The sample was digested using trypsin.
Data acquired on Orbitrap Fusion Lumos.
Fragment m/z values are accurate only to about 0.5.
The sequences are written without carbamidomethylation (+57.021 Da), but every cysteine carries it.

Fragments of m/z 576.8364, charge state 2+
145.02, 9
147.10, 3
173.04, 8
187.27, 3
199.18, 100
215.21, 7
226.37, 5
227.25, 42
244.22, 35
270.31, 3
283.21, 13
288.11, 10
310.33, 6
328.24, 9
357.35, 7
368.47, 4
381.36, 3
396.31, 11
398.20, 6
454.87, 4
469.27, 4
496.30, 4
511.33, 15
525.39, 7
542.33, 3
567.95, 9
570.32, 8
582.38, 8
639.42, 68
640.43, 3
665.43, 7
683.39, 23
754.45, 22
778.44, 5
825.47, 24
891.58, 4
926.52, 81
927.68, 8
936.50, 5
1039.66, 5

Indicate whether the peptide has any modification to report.
Nope.

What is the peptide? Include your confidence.
LLTADPNALPK - firm, 99%

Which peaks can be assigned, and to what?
{"a2": 199.18, "y9": 926.52, "y6": 639.42, "b2": 227.25, "y2": 244.22, "y8": 825.47, "y7": 754.45, "y10-H2O++": 511.33, "prec-H2O++": 567.95, "b3": 328.24, "y9 M+1": 927.68, "y3": 357.35, "y5-NH3": 525.39, "b3-H2O": 310.33, "y10": 1039.66, "b8-H2O": 778.44, "y9-H2O++": 454.87, "b9-H2O": 891.58, "b5-H2O": 496.30, "b4-H2O": 381.36, "y6 M+1": 640.43, "y1": 147.10, "y5": 542.33}

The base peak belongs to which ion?
m/z 199.18 is labelled a2, which refers to the first 2 residues (LL), charge 1+, minus CO.

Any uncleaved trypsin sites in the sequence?
No site was missed.

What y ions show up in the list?
y1, y2, y3, y5, y6, y7, y8, y9 and y10.